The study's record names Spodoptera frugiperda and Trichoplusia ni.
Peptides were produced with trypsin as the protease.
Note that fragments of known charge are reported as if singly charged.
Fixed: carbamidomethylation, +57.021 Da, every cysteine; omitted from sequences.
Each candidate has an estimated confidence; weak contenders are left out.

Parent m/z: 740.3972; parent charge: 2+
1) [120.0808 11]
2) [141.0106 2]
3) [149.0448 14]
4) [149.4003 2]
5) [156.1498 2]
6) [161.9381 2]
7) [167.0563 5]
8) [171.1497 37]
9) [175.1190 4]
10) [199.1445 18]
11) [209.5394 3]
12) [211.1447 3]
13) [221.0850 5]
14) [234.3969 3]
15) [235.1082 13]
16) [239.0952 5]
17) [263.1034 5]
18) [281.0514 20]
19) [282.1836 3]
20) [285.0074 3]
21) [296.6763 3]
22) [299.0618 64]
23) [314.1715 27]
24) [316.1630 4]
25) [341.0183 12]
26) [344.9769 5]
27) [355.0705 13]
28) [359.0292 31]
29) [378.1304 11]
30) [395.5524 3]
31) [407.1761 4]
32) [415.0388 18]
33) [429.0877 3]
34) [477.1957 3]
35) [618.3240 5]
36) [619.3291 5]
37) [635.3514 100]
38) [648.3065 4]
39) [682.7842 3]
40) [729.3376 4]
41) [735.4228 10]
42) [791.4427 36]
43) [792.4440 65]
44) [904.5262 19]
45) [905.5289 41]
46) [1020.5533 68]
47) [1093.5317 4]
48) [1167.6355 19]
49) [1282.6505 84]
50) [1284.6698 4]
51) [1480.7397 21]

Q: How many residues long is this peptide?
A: 13 amino acid residues.

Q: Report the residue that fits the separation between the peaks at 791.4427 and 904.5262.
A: Here the gap is 113.0835, a match for leucine or isoleucine (L/I) with its residue mass of 113.0841.

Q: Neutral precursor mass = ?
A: Taking the proton mass 1.00728 off the m/z and then multiplying by 2 gives 1478.780 Da.

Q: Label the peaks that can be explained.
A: y5 = 635.3514; a2 = 171.1497; y7 = 791.4427; b3 = 314.1715; y8 = 904.5262; b2 = 199.1445; immonium F = 120.0808; int. DFD = 378.1304; y5-NH3 = 618.3240; y1 = 175.1190; int. VDFD = 477.1957

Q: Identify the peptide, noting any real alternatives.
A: VVDFDLGVPLSYR
How sure: confident

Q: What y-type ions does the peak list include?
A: y1, y5, y7 and y8.

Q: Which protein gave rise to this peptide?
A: G2/mitotic-specific cyclin-B3 isoform X1 (LOC113493085, A0A7E5VEH9, Trichoplusia ni), residues 383 to 395.